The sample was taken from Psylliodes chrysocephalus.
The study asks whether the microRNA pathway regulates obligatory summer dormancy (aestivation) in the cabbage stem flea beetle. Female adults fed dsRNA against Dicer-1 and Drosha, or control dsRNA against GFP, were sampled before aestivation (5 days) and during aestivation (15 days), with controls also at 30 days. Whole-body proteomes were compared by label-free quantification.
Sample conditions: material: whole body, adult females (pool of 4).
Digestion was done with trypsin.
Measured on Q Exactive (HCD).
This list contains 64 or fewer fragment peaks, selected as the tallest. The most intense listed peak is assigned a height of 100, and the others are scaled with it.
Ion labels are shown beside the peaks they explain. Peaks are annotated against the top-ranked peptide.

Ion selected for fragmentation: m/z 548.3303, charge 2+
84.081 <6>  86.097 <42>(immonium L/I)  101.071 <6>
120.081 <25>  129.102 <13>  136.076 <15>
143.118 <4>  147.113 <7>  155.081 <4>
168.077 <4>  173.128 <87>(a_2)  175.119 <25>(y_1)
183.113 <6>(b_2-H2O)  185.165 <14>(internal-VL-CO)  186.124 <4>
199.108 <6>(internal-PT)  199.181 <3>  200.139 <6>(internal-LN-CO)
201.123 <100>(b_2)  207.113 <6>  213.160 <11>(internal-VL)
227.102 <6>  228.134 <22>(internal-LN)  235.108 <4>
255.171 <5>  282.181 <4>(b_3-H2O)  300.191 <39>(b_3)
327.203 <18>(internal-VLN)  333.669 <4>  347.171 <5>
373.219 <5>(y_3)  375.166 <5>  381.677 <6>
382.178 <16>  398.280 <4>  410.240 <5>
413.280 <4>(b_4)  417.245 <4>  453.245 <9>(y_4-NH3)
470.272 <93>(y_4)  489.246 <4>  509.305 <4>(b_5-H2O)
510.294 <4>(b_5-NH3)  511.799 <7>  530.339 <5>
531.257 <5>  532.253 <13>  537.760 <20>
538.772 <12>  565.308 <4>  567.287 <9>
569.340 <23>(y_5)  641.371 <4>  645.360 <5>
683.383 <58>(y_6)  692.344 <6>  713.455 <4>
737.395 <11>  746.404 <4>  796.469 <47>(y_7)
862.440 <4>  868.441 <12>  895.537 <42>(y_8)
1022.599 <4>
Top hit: TVVLNVPPTR (0.99)
Modified residues: none | Calculated mass: 1094.6448 Da | Error: +1.1 ppm | Taxon: Psylliodes chrysocephalus | Residues whose order the peaks leave open: T1-V2, P8-T9